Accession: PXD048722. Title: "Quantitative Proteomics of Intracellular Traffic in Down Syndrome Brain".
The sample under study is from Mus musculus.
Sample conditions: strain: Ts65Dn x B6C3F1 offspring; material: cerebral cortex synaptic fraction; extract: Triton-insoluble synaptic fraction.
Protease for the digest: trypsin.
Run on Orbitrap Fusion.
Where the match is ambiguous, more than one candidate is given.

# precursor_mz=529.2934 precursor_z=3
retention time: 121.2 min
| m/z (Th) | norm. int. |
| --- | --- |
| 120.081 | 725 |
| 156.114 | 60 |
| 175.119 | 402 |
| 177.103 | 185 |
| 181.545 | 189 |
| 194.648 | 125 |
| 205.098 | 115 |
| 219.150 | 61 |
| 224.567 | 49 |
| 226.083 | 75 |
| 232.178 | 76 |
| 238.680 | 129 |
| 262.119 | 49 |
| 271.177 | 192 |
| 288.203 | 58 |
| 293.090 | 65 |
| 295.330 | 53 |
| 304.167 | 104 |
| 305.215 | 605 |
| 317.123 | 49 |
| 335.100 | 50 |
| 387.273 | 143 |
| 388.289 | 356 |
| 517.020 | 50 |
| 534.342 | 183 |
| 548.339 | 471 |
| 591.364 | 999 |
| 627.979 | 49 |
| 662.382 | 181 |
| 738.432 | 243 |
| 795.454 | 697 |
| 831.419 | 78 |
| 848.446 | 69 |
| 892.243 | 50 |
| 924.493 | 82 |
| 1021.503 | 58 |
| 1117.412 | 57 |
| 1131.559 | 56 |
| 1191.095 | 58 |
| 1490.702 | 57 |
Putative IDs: {"K(+304.21)DNEGFGFVLR": "85%", "(+304.21)-KDNEGFGFVLR": "15%"}
The doubt is over which residue is modified.
Modifications: a TMTpro tag on K1
Molecular formula: C66[13C]7H113N17[15N]2O20
Calculated monoisotopic mass: 1584.8585 Da
Precursor mass error: -0.1 ppm
Matched intensity: 76%
Bonds covered: 9 of 10
Species: Mus musculus
Observed mass: 1584.858 Da
Annotation, taking the likeliest candidate: y1 = 175.119, y2 = 288.203, y3 = 387.273, y4 = 534.342, y5 = 591.364, y6 = 738.432, y7 = 795.454, y8 = 924.493, b2 = 548.339, b3 = 662.382, b5 = 848.446, y2-17 = 271.177, b5-17 = 831.419, int. GF-28 = 177.103, int. GF = 205.098, int. GFG = 262.119, int. GFV = 304.167, immonium F = 120.081, tag ion = 305.215